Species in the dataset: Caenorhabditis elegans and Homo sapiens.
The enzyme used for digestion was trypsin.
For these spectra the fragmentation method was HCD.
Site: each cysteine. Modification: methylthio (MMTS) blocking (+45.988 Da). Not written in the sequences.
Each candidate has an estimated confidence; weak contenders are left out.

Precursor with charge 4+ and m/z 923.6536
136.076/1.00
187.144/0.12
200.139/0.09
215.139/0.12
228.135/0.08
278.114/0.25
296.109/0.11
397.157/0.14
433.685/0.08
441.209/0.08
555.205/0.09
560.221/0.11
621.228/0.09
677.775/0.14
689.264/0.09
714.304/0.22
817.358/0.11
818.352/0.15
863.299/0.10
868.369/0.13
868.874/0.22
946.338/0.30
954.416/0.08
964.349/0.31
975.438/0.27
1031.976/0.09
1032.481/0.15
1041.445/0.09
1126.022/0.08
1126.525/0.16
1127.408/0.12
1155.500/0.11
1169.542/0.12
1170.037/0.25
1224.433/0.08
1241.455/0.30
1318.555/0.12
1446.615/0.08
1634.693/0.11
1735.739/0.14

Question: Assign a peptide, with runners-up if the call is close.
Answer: TPQNSADCTYNLSSTLTLTSTQYNSHKEYTCK 0.98

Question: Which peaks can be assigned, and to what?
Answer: 136.076 [Y immonium], 187.144 [internal TL-CO], 200.139 [internal NL-CO], 215.139 [internal TL], 228.135 [internal NL], 278.114 [internal YN], 296.109 [y2], 397.157 [y3], 441.209 [b4], 560.221 [y4], 689.264 [y5], 714.304 [b7], 817.358 [y6], 863.299 [b8], 868.369 [y14++], 868.874 [y14++ isotope], 946.338 [b9-H2O], 954.416 [y7], 964.349 [b9], 975.438 [y16++], 1031.976 [y17++], 1032.481 [y17++ isotope], 1041.445 [y8], 1126.022 [y19++], 1126.525 [y19++ isotope], 1127.408 [b10], 1155.500 [y9], 1169.542 [y20++], 1170.037 [y20++ isotope], 1224.433 [b11-NH3], 1241.455 [b11], 1318.555 [y10], 1446.615 [y11], 1634.693 [y13], 1735.739 [y14]

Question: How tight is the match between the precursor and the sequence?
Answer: The calculated m/z comes out at 923.6559, for an error of -2.5 ppm.

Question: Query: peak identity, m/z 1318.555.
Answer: m/z 1318.555: y10, the last 10 residues (YNSHKEYTCK), charge 1+.

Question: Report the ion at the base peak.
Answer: Ion Y immonium is the peak at m/z 136.076: the immonium ion of tyrosine.